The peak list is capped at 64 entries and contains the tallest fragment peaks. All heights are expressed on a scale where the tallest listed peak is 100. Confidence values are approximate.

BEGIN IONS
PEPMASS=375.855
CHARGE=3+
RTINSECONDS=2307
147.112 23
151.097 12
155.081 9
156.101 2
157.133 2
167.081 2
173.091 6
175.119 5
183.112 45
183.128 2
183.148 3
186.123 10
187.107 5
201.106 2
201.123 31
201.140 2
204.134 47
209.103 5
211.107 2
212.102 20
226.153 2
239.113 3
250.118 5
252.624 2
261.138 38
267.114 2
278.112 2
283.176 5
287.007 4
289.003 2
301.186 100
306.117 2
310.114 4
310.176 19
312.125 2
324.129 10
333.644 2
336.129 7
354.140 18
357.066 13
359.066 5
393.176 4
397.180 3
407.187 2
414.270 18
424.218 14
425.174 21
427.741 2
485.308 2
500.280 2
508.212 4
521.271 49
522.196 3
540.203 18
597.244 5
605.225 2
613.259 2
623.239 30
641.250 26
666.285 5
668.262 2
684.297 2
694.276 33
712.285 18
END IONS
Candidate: DTHADTALPGK [99%]
PTMs: none
Elemental formula: C47H76N14O18
Theoretical neutral mass: 1124.5462 Da
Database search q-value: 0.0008
Species: Rattus norvegicus
Assignments: 147.11 y_1; 151.10 y_3^2+; 155.08 PG internal; 173.09 TA internal; 186.12 y_2-18; 187.11 y_2-17; 204.13 y_2; 209.10 HA internal; 239.11 TH internal; 283.18 y_3-18; 301.19 y_3; 312.13 b_6-18^2+; 324.13 HAD internal; 336.13 b_3-18; 354.14 b_3; 397.18 a_4; 414.27 y_4; 425.17 b_4; 485.31 y_5; 522.20 b_5-18; 540.20 b_5; 613.26 a_6; 623.24 b_6-18; 641.25 b_6; 684.30 a_7; 694.28 b_7-18; 712.29 b_7

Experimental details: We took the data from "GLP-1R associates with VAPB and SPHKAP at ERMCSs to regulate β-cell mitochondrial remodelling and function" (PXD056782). Source organism: Rattus norvegicus. Digestion protease: trypsin. These are HCD spectra acquired on Q Exactive.